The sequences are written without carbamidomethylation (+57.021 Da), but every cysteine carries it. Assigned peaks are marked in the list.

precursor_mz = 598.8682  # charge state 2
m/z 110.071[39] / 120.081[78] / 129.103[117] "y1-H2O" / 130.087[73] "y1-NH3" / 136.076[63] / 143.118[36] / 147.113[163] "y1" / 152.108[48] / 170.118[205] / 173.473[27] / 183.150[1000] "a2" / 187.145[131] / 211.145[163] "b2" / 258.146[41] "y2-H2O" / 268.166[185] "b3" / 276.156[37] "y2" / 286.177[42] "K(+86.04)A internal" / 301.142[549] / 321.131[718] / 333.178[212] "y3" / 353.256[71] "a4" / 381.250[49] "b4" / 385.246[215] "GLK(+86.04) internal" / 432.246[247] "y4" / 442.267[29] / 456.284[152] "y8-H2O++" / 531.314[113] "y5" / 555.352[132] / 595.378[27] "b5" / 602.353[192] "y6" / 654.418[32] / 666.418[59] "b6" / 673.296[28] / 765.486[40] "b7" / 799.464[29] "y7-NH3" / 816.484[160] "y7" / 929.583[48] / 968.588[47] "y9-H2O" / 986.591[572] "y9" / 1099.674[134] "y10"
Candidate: PIGLK(+86.04)AVVGEK [75%] or PLGLK(+86.04)AVVGEK [15%]
Leucine and isoleucine cannot be told apart here.

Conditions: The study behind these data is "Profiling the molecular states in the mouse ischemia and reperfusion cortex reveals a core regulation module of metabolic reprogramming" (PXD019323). Sample species: Mus musculus. The study examines how lactate accumulating during the ischemia stage of ischemic stroke affects brain injury through protein lysine lactylation. Label-free proteome and lactylproteome profiling compared mouse ischemic cortex from sham mice, mice after 6 h ischemia, and mice after 1.5 h ischemia plus 24 h reperfusion, with three replicates per group. Peptides were generated by digestion with trypsin. The peptide ions were fragmented by HCD; the mass spectrometer was Q Exactive Plus.